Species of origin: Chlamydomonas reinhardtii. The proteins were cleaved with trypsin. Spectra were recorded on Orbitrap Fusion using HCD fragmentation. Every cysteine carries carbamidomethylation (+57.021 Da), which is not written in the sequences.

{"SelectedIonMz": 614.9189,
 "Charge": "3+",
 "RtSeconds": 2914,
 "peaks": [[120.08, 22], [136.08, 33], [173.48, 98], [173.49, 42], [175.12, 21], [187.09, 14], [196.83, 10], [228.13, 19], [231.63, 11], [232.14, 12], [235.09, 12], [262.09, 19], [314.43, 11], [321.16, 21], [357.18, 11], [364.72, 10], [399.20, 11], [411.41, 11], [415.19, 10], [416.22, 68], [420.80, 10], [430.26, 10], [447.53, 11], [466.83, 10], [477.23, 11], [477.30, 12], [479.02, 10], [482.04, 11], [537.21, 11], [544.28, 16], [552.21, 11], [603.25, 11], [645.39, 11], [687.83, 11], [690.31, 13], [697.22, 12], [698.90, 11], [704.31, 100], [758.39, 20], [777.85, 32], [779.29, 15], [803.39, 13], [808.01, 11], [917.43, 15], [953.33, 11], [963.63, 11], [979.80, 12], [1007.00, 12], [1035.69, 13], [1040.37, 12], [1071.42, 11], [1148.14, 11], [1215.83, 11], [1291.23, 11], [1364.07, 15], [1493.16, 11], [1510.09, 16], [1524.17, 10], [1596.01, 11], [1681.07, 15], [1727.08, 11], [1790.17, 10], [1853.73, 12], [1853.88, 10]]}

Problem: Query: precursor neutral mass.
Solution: The calculation (m/z − 1.00728) × 3 returns 1841.735 Da.

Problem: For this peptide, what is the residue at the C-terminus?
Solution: Arginine, R.

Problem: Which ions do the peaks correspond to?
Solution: 175.12 is y1 +R; 416.22 is y4 +PGS; 544.28 is y5 +Q; 704.31 is y6 +C; 803.39 is y7 +V; 917.43 is y8 +N; 779.29 is b6; 1040.37 is b8 +M[Oxidation]N; 399.20 is y4-NH3; 235.09 is a2

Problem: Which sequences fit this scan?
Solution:
* MMEQCVM[Oxidation]NVCQPGSR 0.90

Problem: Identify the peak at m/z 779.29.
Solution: mz=779.29; ion=b6; description=the first 6 residues (MMEQCV), charge 1+